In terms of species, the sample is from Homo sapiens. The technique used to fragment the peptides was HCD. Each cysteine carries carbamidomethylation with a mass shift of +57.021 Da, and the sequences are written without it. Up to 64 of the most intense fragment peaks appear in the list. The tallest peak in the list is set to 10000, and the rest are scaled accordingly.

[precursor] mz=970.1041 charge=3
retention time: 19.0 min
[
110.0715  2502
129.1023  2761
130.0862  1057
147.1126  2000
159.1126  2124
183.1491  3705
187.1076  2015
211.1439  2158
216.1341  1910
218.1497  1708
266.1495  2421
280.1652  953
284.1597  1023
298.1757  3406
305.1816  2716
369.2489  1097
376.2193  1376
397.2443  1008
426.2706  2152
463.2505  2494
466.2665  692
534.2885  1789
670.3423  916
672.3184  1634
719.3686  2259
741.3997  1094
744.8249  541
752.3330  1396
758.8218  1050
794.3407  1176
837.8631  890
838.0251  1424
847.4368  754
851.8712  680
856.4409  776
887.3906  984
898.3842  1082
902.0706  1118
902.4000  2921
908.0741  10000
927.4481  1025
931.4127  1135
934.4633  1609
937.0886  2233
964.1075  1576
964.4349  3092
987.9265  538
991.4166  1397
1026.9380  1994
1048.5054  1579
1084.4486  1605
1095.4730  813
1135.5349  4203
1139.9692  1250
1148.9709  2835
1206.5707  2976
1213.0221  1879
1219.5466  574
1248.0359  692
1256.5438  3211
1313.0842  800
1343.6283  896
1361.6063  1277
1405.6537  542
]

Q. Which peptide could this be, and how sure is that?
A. VSPLSKEDAGEYECHASNSQGQASASAK (99%)

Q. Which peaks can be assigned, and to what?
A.
110.0715  immonium H
129.1023  y1-H2O
130.0862  y1-NH3
147.1126  y1
159.1126  a2
183.1491  internal PL-CO
187.1076  b2
211.1439  internal PL
216.1341  internal SK
218.1497  y2
266.1495  b3-H2O
284.1597  b3
298.1757  b6-NH3 2+
305.1816  y3
369.2489  a4
376.2193  y4
397.2443  b4
426.2706  internal PLSK
463.2505  y5
466.2665  b5-H2O
534.2885  y6
670.3423  internal PLSKED
672.3184  y14 2+
719.3686  y8
752.3330  y15 2+
851.8712  b15 2+
856.4409  b8
887.3906  b16 2+
898.3842  y17 2+
908.0741  y26 3+
934.4633  y10
964.1075  precursor-H2O 3+
964.4349  precursor-NH3 3+
987.9265  b18 2+
991.4166  y19 2+
1026.9380  y20 2+
1048.5054  y11
1084.4486  y21 2+
1095.4730  b20 2+
1135.5349  y12
1139.9692  y22-H2O 2+
1148.9709  y22 2+
1206.5707  y13
1213.0221  y23 2+
1256.5438  y24 2+
1313.0842  y25 2+
1343.6283  y14
1361.6063  y26 2+
1405.6537  b13